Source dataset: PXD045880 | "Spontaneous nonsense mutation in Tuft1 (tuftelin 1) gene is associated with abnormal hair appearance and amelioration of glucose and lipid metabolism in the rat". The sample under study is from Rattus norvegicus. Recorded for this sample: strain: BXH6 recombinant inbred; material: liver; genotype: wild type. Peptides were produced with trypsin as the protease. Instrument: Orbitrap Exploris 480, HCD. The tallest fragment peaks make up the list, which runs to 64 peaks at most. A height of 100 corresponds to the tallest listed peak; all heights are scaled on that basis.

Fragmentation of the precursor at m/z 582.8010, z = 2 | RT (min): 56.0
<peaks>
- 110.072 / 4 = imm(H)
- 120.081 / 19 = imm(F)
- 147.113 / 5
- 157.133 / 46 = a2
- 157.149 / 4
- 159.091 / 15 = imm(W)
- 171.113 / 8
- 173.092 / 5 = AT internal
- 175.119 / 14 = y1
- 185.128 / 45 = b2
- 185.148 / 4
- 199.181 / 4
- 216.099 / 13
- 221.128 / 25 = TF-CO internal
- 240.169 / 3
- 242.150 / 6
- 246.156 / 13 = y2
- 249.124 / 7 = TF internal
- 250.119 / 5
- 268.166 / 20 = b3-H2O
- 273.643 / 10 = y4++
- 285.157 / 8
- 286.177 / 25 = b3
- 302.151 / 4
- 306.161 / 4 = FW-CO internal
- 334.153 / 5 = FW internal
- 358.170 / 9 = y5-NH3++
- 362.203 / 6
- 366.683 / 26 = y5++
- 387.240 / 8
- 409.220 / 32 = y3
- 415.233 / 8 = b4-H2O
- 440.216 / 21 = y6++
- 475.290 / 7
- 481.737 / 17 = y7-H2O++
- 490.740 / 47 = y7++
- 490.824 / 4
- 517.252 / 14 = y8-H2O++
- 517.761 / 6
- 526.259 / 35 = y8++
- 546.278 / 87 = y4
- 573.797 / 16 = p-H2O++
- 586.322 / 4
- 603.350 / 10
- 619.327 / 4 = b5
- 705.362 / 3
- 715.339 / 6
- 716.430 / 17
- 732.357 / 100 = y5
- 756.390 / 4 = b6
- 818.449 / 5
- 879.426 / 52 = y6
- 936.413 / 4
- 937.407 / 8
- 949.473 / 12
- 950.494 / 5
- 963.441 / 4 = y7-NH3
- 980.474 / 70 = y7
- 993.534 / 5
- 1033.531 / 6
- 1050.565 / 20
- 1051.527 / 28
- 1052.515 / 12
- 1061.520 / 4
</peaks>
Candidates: {"LATFWHYAR": "99%"}
Modifications: none
Intensity explained: 77%
Bonds covered: 8 of 8
Taxon: Rattus norvegicus